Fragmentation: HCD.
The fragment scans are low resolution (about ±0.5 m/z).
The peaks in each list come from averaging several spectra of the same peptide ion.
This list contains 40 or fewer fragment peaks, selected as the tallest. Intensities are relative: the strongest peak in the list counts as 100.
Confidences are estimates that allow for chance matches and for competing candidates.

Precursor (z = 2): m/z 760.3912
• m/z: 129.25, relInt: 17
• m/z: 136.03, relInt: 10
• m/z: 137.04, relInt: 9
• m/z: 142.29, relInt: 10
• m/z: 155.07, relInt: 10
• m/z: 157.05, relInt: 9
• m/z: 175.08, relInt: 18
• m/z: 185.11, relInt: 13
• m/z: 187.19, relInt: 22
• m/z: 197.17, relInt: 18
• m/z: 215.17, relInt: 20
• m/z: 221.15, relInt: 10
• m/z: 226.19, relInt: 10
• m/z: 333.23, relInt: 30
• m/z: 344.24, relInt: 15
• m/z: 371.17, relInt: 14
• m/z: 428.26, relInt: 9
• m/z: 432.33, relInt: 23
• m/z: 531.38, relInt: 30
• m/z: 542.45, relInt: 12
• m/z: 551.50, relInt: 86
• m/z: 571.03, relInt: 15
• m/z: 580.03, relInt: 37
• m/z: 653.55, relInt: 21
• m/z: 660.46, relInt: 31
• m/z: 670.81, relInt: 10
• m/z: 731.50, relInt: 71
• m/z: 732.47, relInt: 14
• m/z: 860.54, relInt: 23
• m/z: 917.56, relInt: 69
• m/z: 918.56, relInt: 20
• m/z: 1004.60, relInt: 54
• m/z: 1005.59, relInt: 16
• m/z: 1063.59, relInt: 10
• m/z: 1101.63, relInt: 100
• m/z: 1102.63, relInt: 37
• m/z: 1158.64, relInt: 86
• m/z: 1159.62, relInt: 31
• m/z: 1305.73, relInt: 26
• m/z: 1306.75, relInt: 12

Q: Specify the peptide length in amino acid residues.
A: 15 amino acid residues.

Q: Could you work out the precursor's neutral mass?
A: Mass (neutral) 1518.768 Da, computed as (m/z − 1.00728) × 2.

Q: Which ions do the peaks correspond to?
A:
* 175.08 = y1
* 187.19 = a2
* 197.17 = b2-H2O
* 215.17 = b2
* 333.23 = y3
* 344.24 = b3-H2O
* 432.33 = y4
* 531.38 = y5
* 542.45 = y11-H2O++
* 551.50 = y11++
* 571.03 = y12-H2O++
* 580.03 = y12++
* 653.55 = y13++
* 660.46 = y6 or b7
* 731.50 = y7
* 732.47 = y7 iso1
* 860.54 = y8 or b9
* 917.56 = y9
* 918.56 = y9 iso1
* 1004.60 = y10
* 1005.59 = y10 iso1
* 1101.63 = y11
* 1102.63 = y11 iso1
* 1158.64 = y12
* 1159.62 = y12 iso1
* 1305.73 = y13
* 1306.75 = y13 iso1

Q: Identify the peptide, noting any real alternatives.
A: LTFGPSGEAEVVSAR
Confidence: 99%